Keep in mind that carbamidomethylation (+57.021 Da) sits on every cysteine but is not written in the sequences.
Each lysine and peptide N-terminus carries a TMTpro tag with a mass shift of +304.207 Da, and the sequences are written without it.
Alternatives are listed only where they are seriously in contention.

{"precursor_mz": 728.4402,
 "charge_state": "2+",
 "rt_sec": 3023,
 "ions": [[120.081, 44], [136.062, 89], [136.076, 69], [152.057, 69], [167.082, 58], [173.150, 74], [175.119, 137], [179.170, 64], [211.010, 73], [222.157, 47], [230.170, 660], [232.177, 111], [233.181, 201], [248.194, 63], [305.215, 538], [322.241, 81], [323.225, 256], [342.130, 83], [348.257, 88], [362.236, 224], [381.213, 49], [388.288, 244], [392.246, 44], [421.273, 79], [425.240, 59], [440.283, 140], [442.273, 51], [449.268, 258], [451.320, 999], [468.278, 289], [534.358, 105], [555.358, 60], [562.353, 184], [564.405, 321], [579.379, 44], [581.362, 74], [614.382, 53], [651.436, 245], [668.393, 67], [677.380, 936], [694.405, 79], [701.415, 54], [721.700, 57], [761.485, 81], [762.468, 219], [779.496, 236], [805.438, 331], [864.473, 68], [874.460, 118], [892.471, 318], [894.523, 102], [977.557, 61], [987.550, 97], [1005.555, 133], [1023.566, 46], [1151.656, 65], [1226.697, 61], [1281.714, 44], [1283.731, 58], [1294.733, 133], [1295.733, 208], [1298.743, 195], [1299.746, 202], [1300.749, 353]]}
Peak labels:
| m/z | ion |
|---|---|
| 451.320 | y1 +K |
| 564.405 | y2 +L |
| 651.436 | y3 +S |
| 779.496 | y4 +Q |
| 894.523 | y5 +D |
| 362.236 | b1 +G |
| 449.268 | b2 +S |
| 562.353 | b3 +L |
| 677.380 | b4 +D |
| 805.438 | b5 +Q |
| 892.471 | b6 +S |
| 1005.555 | b7 +L |
| 761.485 | y4-H2O |
| 762.468 | y4-NH3 |
| 874.460 | b6-H2O |
| 987.550 | b7-H2O |
| 421.273 | a2 |
| 534.358 | a3 |
| 864.473 | a6 |
| 977.557 | a7 |
| 305.215 | tag ion |
Putative IDs:
1) GSLDQSLK (very strong, 99%)
PTMs: only the fixed ones
Chemical formula: C51[13C]14H112N12[15N]4O20
Calculated mass: 1454.8590 Da
Precursor error: +4.7 ppm
Matched intensity: 53%
Cleavages seen: 7 of 7
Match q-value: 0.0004
Source protein: Nucleoporin NUP188 (Nup188, Q6ZQH8)
Organism: Mus musculus
Neutral mass: 1454.866 Da
Order taken from the database: none

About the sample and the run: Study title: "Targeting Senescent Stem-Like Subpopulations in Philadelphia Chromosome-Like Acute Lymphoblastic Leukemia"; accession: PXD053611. Sampled organism(s): Mus musculus. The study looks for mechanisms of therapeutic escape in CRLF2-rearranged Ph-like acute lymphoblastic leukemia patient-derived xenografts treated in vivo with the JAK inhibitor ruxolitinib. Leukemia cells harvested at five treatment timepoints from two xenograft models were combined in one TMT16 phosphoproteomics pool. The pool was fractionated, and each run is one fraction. Cells were lysed, digested, desalted and labelled with TMT16, then pooled. The pool was separated by high-pH HPLC into 40 fractions concatenated to 20. Phosphopeptides were enriched with TiO2 and analysed on a Q Exactive HF. Experimental condition: run type: fraction series; material: leukemia cells from xenograft; health: CRLF2-rearranged Ph-like B-cell acute lymphoblastic leukemia; treatment: ruxolitinib in vivo; extract: TiO2 phosphopeptide enrichment; mixed channels: ruxolitinib 0, 3, 7, 28, 56 days in two xenograft models; fraction: 13. The proteins had been digested by trypsin. Spectra from Q Exactive HF, fragmentation method HCD.